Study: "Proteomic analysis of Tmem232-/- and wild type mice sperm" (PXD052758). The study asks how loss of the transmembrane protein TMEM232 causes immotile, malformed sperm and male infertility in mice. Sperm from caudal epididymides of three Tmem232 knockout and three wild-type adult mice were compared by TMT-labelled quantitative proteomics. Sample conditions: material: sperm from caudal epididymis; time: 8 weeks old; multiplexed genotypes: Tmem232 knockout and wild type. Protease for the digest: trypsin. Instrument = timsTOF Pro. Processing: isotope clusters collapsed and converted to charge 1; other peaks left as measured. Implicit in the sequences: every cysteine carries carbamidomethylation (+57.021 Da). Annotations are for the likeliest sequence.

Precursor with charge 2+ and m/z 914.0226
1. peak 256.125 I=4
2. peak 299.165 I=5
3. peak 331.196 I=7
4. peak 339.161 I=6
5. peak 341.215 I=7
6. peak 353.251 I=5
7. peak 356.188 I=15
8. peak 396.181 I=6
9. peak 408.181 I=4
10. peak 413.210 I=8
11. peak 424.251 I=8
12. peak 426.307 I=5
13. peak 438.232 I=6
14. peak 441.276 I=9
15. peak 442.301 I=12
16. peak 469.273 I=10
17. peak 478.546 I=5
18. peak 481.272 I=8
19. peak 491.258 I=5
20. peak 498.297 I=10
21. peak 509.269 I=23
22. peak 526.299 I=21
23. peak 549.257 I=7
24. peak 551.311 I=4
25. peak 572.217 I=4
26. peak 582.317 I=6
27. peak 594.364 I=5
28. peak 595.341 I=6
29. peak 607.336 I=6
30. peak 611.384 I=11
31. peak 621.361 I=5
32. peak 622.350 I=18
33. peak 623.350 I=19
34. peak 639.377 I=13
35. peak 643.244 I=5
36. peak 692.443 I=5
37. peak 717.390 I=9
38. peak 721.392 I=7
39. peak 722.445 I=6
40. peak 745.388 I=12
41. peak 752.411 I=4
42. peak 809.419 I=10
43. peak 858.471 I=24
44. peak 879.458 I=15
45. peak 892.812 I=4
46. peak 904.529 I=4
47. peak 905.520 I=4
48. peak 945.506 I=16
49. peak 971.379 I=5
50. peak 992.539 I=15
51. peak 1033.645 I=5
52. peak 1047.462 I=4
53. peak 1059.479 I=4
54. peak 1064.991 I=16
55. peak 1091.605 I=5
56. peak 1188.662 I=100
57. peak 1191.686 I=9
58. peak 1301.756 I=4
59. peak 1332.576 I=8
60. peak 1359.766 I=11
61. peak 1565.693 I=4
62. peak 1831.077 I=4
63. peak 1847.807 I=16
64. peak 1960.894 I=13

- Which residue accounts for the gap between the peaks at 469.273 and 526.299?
  The gap comes to 57.026. The residue that fits is glycine (G), residue mass 57.021.

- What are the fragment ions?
  331.20 y3 +SPK
607.34 y5 +YI
721.39 y6 +N
879.46 y8 +AS
992.54 y9 +L
1091.61 y10 +V
1188.66 y11 +P
1301.76 y12 +I
356.19 b4
469.27 b5 +I
526.30 b6 +G
639.38 b7 +I
339.16 b4-NH3
509.27 b6-NH3
621.36 b7-H2O
622.35 b7-NH3
611.38 a7
905.52 precursor-NH3²⁺
341.22 LGIG internal

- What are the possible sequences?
  ANLGIGIPVLASNYISPK
Probability correct: 99%
Other contenders: none found

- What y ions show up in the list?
  y3, y5, y6, y8, y9, y10, y11 and y12.

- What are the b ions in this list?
  b4, b5, b6 and b7.

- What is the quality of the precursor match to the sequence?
  With a calculated m/z of 914.0224, the error comes to +0.3 ppm.